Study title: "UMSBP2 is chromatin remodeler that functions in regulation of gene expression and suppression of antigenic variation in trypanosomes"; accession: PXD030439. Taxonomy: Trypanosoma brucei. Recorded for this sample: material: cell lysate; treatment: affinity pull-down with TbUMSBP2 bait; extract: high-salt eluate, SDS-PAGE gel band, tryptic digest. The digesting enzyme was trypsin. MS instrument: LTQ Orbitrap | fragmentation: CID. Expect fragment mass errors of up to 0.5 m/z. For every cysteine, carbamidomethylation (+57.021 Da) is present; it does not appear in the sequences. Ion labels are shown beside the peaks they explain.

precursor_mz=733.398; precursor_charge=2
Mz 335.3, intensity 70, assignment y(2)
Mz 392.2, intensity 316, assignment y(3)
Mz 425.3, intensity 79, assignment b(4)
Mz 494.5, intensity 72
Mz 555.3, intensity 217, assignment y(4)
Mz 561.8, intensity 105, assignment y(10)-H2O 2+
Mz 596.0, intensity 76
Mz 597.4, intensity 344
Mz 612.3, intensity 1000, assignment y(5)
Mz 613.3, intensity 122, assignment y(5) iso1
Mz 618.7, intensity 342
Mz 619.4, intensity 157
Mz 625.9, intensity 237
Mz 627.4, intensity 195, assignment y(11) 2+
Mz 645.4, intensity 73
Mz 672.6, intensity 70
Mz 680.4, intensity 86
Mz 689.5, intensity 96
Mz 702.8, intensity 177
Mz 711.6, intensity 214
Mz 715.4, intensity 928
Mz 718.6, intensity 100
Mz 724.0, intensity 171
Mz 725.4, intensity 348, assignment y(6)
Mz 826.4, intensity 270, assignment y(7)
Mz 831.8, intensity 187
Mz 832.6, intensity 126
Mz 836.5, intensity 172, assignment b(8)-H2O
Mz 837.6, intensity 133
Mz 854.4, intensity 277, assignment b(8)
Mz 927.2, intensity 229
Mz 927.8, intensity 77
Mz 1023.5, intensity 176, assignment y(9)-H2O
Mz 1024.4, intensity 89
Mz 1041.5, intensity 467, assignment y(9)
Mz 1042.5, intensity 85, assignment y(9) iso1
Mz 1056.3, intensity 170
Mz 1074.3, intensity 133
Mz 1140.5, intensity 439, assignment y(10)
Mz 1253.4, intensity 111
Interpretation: LVIVNTTIGYGCR
How sure: almost certain
Mods: only the fixed ones
Intensity explained: 50%
Bond coverage: 9 of 12
Protein's organism: Trypanosoma brucei
Order not fixed by the main ion series: L1-V2, N5-T6, C12-R13